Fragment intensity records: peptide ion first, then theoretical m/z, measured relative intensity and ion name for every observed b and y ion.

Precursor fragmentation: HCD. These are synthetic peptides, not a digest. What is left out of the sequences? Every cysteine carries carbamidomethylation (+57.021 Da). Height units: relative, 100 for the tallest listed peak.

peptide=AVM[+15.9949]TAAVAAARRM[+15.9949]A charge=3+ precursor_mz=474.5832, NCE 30
171.11	28	b2
318.15	8	b3
381.71	4	y7^2+
431.24	7	y8^2+
466.76	21	y9^2+
502.28	29	y10^2+
552.80	72	y11^2+
626.32	100	y12^2+
675.85	3	y13^2+

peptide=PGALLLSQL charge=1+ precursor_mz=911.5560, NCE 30
155.08	4	b2
226.12	41	b3
260.16	4	y2
339.20	86	b4
347.19	7	y3
452.29	100	b5
460.28	3	y4
565.37	37	b6
652.40	12	b7
780.46	9	b8

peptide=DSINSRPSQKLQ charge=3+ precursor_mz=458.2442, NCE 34
147.08	45	y1
203.07	20	b2
260.16	27	y2
350.70	3	y6^2+
388.26	6	y3
428.75	3	y7^2+
472.27	27	y8^2+
529.29	100	y9^2+
585.83	29	y10^2+
603.35	1	y5
629.35	3	y11^2+
700.40	7	y6
943.53	1	y8
1057.57	1	y9

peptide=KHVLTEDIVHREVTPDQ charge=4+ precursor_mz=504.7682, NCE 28
147.08	52	y1
239.66	4	b4^2+
262.10	5	y2
266.16	8	b2
290.18	2	b5^2+
354.71	1	b6^2+
359.16	10	y3
365.23	10	b3
412.22	4	b7^2+
460.20	1	y4
468.76	12	b8^2+
478.31	3	b4
486.60	3	b12^3+
518.30	2	b9^2+
519.62	13	b13^3+
540.78	2	y9^2+
553.31	47	b14^3+
585.66	3	b15^3+
597.32	2	y10^2+
624.00	100	b16^3+
654.83	2	y11^2+
729.40	3	b12^2+
769.88	3	y13^2+
778.93	7	b13^2+
823.43	5	b7
829.45	10	b14^2+
935.49	1	b16^2+
936.51	3	b8

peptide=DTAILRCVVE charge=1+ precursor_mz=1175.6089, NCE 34
217.08	1	b2
247.13	2	y2
288.12	23	b3
401.20	32	b4
506.23	3	y4
514.29	9	b5
662.33	6	y5
670.39	24	b6
775.41	5	y6
830.42	6	b7
888.50	2	y7
929.49	8	b8
959.53	4	y8
1028.56	22	b9
1060.58	100	y9

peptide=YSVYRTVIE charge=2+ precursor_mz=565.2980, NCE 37
148.06	74	y1
251.10	23	b2
261.14	39	y2
335.17	4	b5^2+
385.70	19	b6^2+
491.77	4	b8^2+
617.36	13	y5
669.34	16	b5
770.38	51	b6
780.43	71	y6
869.45	53	b7
879.49	74	y7
966.53	100	y8
982.54	12	b8

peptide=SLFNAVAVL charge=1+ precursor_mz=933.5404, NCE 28
201.12	9	b2
231.17	6	y2
348.19	10	b3
462.23	15	b4
533.27	100	b5
632.34	47	b6
703.38	60	b7
802.45	27	b8